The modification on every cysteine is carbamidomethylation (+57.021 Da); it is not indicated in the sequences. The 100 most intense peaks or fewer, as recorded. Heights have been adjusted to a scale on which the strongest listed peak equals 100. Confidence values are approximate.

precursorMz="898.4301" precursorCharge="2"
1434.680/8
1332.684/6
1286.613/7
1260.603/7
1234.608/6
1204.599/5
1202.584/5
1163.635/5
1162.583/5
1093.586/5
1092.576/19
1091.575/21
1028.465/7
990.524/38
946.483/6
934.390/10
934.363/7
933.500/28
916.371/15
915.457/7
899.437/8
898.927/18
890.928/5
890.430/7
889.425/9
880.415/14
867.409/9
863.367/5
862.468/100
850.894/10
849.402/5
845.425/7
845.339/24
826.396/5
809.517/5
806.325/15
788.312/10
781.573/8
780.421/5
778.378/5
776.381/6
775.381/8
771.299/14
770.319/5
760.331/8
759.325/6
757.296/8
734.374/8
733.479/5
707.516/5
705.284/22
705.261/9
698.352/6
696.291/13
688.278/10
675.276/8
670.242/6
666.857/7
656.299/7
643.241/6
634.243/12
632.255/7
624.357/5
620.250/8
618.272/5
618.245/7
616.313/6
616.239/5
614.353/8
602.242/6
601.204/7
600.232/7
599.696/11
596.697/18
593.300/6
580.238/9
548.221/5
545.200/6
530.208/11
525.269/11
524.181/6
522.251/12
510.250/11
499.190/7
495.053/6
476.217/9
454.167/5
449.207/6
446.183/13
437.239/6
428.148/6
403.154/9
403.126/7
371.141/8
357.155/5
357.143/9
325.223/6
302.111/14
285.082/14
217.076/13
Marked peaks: b4-H2O+ = 428.148, y4+ = 510.250, b6-H2O+ = 616.239, y13-H2O++ = 616.313, b6+ = 634.243, b7+ = 705.284, b8-H2O+ = 788.312, b8+ = 806.325, y16++ = 826.396, b9-H2O+ = 845.339, y8-NH3+ = 845.425, y8+ = 862.468, b9+ = 863.367, precursor-H2O++ = 889.425, b10-H2O+ = 916.371, y9+ = 933.500, b10+ = 934.390, y10+ = 990.524, y11+ = 1091.575, y11+ 13C = 1092.576, y11+ 13C2 = 1093.586, b14+ = 1286.613, y14-H2O+ = 1332.684
Hits:
1) GSWDTSATGAPAALFDTK | 90%
Theoretical neutral mass: 1794.8424 Da
Precursor mass error: +1.8 ppm
Matched intensity: 39%
Residues the ladder does not order: G1-S2, W3-S6, P11-L14, F15-K18

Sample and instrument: The material is from Nicotiana benthamiana. Experimental condition: material: leaf; treatment: TurboID-EYFP-p14 (bait); extract: streptavidin enrichment of biotinylated proteins; dose: 200 µM biotin; time: 40 h post-infiltration plus 6 h biotin; method: timsTOF Pro 2, DDA. Protease for the digest: trypsin.